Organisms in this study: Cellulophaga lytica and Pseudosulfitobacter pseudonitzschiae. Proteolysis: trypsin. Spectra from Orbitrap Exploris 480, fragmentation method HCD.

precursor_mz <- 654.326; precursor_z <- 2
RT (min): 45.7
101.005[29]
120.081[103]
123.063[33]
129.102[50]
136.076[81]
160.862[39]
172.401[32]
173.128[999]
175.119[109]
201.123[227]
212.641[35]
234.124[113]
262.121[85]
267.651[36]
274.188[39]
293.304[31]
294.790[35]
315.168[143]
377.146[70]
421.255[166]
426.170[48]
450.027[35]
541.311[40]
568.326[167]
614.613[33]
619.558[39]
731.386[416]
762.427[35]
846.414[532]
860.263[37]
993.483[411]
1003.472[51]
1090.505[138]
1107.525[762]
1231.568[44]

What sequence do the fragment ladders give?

For precursor m/z 654.326 and charge 2+: neutral mass 1306.637 Da.

y ions, from the C-terminus, starting at water plus a proton (19.018):
y1 175.119: +156.101 = R
y2 274.188: +99.069 = V
y3 421.255: +147.067 = F
y4 568.326: +147.071 = F
y5 731.386: +163.060 = Y
y6 846.414: +115.028 = D
y7 993.483: +147.069 = F
y8 1107.525: +114.042 = N
From the final y ion to the full peptide (MH+): 200.12 = possibly L/I + S, or T + V

b ladder, read from the N-terminal end, beginning with a proton (1.007):
b2 201.123: +200.116 = possibly L/I + S, or T + V
b3 315.168: +114.045 = N

Putting the steps together: [gap 200.116]NFDYFFVR. This is not a full sequence.

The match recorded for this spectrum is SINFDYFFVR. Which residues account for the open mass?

The gap of 200.116 is SI, calculated 200.116.
The peptide's calculated mass is 1306.635 Da.

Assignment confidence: 0.99
Ion assignments: 175.119 = y1; 274.188 = y2; 421.255 = y3; 568.326 = y4; 731.386 = y5; 846.414 = y6; 993.483 = y7; 1107.525 = y8; 201.123 = b2; 315.168 = b3; 1090.505 = y8-NH3; 173.128 = a2; 234.124 = NF-CO internal; 262.121 = NF internal; 377.146 = NFD internal; 120.081 = imm. F; 136.076 = imm. Y